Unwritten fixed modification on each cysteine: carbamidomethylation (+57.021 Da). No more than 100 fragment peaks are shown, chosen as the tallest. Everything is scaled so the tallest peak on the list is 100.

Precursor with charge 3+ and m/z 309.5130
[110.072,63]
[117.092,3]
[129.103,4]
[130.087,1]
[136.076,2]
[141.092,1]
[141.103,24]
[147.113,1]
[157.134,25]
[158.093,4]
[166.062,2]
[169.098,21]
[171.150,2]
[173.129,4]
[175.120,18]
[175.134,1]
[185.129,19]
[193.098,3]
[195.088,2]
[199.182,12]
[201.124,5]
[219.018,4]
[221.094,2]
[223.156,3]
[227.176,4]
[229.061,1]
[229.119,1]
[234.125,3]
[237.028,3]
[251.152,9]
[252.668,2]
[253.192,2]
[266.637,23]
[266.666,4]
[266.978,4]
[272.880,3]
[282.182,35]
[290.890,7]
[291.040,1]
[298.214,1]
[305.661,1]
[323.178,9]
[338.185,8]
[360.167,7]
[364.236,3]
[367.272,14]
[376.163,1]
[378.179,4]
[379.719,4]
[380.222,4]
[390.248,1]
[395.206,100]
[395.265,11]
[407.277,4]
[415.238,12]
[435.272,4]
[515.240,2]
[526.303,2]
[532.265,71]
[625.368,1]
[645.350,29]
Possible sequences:
* PALIHGYR | 0.99
PTMs: none
Theoretical neutral mass: 925.5134 Da
Error: +4.1 ppm
Cleavages seen: 7 of 7
Taxon: Homo sapiens
Explained peaks:
110.07 immonium H
136.08 immonium Y
141.10 a2
157.13 AL-CO internal
158.09 y1-NH3
169.10 b2
175.12 y1
185.13 AL internal
193.10 GY-CO internal
195.09 HG internal
199.18 LI-CO internal
221.09 GY internal
223.16 IH-CO internal
227.18 LI internal
251.15 IH internal
266.64 y4^2
266.67 b5^2
282.18 b3
298.21 ALI internal
323.18 y5^2
338.19 y2
364.24 LIH internal
367.27 a4
378.18 y3-NH3
379.72 y6^2
395.21 y3
395.27 b4
415.24 y7^2
435.27 ALIH internal
515.24 y4-NH3
532.27 y4
645.35 y5

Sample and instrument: Biological source: Homo sapiens. Precursor fragmentation: HCD.